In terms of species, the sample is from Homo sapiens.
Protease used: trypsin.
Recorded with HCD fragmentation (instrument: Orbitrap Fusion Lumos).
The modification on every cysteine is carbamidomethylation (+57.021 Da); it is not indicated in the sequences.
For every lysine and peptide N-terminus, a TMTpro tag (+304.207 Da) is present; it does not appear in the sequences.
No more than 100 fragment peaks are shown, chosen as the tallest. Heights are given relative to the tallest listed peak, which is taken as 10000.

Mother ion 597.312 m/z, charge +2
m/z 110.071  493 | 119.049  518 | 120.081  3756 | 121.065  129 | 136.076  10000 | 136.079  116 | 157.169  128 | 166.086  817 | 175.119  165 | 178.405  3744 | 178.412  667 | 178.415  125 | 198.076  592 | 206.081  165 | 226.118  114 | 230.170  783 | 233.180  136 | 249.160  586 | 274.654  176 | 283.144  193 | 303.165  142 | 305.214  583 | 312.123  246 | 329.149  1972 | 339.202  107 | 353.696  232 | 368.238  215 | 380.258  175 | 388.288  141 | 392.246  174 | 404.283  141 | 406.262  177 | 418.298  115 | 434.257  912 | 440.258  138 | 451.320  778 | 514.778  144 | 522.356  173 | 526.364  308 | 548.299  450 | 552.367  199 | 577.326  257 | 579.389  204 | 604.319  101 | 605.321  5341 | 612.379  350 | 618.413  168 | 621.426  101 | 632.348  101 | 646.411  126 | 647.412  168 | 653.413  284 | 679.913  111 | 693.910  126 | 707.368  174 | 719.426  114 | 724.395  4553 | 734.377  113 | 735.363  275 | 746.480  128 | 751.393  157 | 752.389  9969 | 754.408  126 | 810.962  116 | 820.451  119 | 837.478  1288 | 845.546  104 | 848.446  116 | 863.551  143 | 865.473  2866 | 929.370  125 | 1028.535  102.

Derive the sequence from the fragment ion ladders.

Given a precursor m/z of 597.312 and a charge of 2+, the neutral mass equals 1192.609 Da.

From the N-terminus, the b series, with one proton (1.007) as its origin:
b1 434.257: +433.250 = E with the terminal +304.21
b2 548.299: +114.042 = N
b3 605.321: +57.022 = G
b4 752.389: +147.068 = F
b5 865.473: +113.084 = L/I
b6 1028.535: +163.062 = Y
The gap from the last b ion to the whole peptide (MH+, less water) is 147.07, which corresponds to F

The peptide in the match is ENGFIYF, at 1192.609 Da by calculation. The mass differences alone cannot distinguish L from I.

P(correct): 98%
Assigned peaks:
- imm. F, 120.081
- imm. Y, 136.076
- y1, 166.086
- tag ion, 305.214
- y2, 329.149
- a1, 406.262
- b1, 434.257
- b2, 548.299
- a3, 577.326
- b3, 605.321
- a4, 724.395
- b4-H2O, 734.377
- b4-NH3, 735.363
- b4, 752.389
- a5, 837.478
- b5-NH3, 848.446
- b5, 865.473
- b6, 1028.535